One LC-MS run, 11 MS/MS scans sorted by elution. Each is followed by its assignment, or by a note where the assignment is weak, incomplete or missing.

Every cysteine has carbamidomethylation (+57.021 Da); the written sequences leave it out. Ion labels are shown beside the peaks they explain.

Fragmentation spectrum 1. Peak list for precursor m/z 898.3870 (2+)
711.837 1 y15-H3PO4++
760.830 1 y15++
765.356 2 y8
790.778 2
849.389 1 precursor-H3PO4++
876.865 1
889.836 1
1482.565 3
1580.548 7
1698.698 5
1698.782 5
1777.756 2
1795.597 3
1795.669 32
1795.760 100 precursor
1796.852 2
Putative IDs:
  SSTPGS(+79.97)PTHVSSGSNASR (very weak, 25%)
  SSTPGSPT(+79.97)HVSSGSNASR (very weak, 20%)
  SSTPGSPTHVS(+79.97)SGSNASR (very weak, 5%)
Positional isomers that this scan does not fully resolve.

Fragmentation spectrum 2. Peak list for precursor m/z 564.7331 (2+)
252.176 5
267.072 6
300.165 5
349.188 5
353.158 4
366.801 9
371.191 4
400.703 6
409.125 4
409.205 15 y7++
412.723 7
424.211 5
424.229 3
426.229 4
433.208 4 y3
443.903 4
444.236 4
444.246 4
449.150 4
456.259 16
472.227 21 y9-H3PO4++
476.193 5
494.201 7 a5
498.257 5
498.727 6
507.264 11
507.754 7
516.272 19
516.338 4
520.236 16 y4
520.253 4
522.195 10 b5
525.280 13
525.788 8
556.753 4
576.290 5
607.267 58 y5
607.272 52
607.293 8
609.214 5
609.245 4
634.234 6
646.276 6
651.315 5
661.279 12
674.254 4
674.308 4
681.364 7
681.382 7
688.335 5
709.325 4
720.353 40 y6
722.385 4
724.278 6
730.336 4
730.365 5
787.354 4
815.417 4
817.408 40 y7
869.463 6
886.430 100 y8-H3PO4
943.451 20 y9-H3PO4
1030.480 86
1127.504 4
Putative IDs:
  SGS(+79.97)PISSEER (strong, 95%)
Mass error: +1.8 ppm

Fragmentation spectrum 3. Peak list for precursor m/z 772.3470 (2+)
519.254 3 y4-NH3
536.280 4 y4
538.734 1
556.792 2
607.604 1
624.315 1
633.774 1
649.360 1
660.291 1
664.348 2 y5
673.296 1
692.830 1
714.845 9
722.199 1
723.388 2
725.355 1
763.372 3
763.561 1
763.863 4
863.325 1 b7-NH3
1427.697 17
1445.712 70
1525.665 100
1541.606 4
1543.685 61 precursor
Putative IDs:
  QAS(+79.97)RDLEQPTYR (weak, 60%)

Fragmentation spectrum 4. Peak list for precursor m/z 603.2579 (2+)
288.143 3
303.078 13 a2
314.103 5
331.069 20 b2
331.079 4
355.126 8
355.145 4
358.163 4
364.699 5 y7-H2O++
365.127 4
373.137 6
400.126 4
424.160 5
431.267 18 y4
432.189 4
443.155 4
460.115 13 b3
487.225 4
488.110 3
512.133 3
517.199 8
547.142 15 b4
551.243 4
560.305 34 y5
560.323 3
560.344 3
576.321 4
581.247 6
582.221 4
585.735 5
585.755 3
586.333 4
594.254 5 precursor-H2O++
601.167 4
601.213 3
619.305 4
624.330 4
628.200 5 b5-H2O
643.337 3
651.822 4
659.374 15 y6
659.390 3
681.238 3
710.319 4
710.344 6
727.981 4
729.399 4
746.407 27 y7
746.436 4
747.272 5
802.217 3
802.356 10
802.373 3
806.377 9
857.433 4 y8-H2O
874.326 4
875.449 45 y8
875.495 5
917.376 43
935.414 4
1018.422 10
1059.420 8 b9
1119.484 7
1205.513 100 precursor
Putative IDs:
  SY(+79.97)ESVEGNIK (very strong, 99%)
Mass error: -0.0 ppm

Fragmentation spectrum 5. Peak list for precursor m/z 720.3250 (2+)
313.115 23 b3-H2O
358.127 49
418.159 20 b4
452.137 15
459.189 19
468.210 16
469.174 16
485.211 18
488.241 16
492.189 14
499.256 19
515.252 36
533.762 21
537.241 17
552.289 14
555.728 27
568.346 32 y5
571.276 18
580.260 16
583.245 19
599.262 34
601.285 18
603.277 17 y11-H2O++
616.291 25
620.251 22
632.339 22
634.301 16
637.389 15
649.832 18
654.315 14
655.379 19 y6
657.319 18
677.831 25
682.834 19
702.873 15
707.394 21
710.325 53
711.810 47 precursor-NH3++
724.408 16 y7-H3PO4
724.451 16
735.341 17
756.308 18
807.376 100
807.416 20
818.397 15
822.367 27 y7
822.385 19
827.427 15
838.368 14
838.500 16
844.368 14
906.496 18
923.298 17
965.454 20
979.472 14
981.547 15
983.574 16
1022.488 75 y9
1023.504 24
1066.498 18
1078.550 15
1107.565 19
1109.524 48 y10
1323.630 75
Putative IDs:
  TDNSSLS(+79.97)SPLNPK (moderate, 65%)
  TDNSSLSS(+79.97)PLNPK (very weak, 25%)
Positional isomers that this scan does not fully resolve.

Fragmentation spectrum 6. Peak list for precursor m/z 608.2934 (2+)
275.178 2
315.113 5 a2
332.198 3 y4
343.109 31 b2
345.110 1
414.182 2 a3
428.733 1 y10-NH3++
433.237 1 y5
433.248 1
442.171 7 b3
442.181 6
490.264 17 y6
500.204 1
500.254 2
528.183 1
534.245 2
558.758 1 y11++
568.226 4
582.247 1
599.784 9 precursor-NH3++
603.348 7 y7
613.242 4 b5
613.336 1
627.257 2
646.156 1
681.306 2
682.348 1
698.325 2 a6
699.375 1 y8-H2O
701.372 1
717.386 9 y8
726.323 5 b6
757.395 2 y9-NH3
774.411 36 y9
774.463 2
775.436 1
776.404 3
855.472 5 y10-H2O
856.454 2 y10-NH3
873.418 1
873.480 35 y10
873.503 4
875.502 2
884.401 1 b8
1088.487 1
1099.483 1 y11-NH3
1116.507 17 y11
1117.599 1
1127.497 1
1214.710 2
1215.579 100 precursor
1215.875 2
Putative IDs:
  VY(+79.97)VGNLGTGAGK (very strong, 99%)
Mass error: +2.1 ppm | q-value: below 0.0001

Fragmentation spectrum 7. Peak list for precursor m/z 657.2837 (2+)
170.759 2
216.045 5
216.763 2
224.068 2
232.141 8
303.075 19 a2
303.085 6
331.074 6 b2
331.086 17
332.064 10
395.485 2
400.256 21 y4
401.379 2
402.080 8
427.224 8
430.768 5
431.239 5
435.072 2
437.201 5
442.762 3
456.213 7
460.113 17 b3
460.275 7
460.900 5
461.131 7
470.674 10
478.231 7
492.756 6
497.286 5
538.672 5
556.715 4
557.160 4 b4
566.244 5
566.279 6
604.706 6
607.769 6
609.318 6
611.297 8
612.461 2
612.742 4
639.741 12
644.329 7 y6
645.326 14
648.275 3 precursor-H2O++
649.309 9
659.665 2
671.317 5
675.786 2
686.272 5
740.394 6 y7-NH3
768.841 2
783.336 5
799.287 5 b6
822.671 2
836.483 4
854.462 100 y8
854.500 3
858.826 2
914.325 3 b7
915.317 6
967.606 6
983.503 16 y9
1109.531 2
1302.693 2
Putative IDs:
  SY(+79.97)EPLEDPGVK (very strong, 98%)
Mass error: -4.5 ppm

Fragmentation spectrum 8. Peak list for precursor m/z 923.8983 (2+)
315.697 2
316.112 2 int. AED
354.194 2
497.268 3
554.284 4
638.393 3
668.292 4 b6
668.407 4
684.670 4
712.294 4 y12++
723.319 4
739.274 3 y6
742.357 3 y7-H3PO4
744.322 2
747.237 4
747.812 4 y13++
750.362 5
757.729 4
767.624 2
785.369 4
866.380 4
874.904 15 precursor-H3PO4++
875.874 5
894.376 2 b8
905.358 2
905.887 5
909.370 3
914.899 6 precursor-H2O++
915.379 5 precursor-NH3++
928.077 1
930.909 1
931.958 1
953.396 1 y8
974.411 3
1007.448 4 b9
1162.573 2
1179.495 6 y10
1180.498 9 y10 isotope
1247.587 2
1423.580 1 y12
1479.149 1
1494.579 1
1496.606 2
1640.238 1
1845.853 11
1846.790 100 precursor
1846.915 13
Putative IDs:
  (-17.03)-QQIAEDPELTHSS(+79.97)SNK (very weak, 30%)
  (-17.03)-QQIAEDPELTHS(+79.97)SSNK (very weak, 30%)
  (-17.03)-QQIAEDPELTHSSS(+79.97)NK (very weak, 25%)
Positional isomers that this scan does not fully resolve.

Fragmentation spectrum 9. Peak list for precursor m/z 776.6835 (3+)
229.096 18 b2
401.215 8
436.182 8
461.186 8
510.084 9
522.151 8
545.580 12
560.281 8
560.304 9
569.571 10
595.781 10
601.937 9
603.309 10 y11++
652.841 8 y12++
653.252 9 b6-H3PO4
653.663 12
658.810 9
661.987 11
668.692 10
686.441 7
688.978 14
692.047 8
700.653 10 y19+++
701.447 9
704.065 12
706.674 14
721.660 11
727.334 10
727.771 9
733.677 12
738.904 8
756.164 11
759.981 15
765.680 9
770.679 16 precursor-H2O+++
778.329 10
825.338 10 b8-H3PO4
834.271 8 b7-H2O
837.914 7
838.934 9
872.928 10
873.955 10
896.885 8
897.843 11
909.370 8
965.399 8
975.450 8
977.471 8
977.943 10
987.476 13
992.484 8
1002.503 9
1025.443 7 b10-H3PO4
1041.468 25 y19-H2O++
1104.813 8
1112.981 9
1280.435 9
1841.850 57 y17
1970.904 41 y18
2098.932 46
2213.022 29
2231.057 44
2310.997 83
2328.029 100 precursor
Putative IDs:
  NNEES(+79.97)PTATVAEQGEDITSKK (moderate, 75%)
  NNEESPT(+79.97)ATVAEQGEDITSKK (very weak, 5%)
Positional isomers that this scan does not fully resolve.

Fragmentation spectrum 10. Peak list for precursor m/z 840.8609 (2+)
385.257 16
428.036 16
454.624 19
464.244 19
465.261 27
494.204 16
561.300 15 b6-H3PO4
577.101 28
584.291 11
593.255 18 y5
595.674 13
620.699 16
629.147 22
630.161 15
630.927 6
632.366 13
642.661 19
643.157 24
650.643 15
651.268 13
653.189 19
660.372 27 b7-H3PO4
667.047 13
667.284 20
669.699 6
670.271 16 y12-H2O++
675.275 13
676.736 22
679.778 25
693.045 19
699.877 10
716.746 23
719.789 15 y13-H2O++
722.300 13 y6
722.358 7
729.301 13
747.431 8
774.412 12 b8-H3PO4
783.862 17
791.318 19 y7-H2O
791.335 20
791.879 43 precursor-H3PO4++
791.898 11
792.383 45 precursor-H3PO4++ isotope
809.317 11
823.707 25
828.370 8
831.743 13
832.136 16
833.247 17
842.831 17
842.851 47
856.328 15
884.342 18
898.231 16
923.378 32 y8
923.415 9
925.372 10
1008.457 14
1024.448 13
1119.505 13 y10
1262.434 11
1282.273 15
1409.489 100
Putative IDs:
  (-17.03)-QIVGT(+79.97)PVNSEDSDTR (strong, 90%)
Mass error: +1.9 ppm | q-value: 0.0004

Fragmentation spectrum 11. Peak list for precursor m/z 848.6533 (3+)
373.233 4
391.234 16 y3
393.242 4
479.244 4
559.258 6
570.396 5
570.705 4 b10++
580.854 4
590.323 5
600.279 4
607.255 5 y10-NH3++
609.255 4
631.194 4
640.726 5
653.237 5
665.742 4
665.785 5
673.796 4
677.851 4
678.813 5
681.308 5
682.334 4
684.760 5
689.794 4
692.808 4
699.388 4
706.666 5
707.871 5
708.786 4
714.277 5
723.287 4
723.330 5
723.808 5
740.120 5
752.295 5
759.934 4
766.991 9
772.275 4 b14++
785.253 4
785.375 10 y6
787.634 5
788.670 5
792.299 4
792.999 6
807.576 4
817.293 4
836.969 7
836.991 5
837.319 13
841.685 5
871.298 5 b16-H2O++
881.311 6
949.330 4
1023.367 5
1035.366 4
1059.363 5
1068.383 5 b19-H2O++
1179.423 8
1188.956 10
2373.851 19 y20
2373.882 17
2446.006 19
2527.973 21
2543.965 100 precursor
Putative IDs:
  AVSGY(+79.97)QSHDDSSDNSECSFPFK (weak, 40%)
  AVSGYQS(+79.97)HDDSSDNSECSFPFK (very weak, 5%)
Positional isomers that this scan does not fully resolve.

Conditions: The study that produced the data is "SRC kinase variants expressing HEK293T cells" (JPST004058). The biological source of the sample is Homo sapiens. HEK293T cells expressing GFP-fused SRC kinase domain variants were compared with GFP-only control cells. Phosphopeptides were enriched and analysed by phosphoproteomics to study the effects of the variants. Recorded for this sample: strain: HEK293T; material: cell lysate; extract: TiO2 phosphopeptide enrichment. The digestion used trypsin.